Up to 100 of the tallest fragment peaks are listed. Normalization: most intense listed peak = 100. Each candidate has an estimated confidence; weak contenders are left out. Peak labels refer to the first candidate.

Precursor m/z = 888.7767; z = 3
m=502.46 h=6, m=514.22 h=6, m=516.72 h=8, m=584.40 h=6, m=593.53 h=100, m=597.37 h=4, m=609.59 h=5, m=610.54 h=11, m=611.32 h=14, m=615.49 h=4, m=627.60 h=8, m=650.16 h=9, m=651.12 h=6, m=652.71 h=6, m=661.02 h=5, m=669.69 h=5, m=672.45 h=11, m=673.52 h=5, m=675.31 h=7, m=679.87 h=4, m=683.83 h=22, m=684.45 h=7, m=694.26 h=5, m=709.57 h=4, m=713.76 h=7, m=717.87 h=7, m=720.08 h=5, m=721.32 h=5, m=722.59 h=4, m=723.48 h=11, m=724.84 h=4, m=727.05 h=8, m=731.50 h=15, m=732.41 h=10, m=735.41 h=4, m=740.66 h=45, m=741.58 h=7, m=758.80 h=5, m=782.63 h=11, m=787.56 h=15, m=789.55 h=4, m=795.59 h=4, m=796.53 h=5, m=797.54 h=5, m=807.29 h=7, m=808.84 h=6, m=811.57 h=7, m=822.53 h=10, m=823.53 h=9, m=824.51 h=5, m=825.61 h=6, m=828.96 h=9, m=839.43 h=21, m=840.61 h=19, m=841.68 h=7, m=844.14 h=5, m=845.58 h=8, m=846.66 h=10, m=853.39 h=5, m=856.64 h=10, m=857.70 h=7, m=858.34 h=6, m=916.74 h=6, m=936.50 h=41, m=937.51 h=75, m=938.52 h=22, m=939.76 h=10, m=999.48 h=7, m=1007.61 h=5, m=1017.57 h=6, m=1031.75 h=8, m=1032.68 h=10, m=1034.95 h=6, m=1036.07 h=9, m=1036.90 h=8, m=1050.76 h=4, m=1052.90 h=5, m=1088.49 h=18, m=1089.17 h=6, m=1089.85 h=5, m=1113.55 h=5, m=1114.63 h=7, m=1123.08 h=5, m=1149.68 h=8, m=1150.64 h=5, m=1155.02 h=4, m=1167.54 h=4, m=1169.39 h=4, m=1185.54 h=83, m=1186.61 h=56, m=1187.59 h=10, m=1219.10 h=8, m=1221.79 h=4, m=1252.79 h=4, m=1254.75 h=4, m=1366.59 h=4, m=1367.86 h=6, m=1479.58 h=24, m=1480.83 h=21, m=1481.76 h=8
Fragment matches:
y5 615.49
y6 +G 672.45
y7 +D 787.56
y9 +PF 1031.75
y10 +G 1088.49
y11 +P 1185.54
y11^2 593.53
y12^2 +L 650.16
y19^2 1007.61
y23^2 1219.10
b9 937.51
b13 1366.59
b13^2 683.83
b14 +L 1479.58
b14^2 740.66
y5-H2O 597.37
b14-H2O^2 731.50
y6 isotope 673.52
b9 isotope 938.52
y11 isotope 1186.61
Rank 1: LDSFTSSKADAENLPGPFDGLDVLR, confident
Mods: none | Chemical formula: C117H182N30O41 | Calculated mass: 2663.3079 Da | Explained intensity: 47% | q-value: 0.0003 | Order not fixed by the main ion series: L1-D2, S3-S6, S7-A9, D10-N13, P17-F18, L21-R25

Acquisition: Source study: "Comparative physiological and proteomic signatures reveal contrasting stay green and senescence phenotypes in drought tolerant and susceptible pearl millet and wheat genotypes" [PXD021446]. The study's record names Triticum aestivum and [Pennisetum] glaucum subsp. monodii. The sample: extract: total protein, SDS-PAGE pre-fractionated, in-gel tryptic digest. The peptides result from digestion with trypsin. Setup: LTQ Orbitrap Elite, CID. Fragment m/z values are accurate only to about 0.5.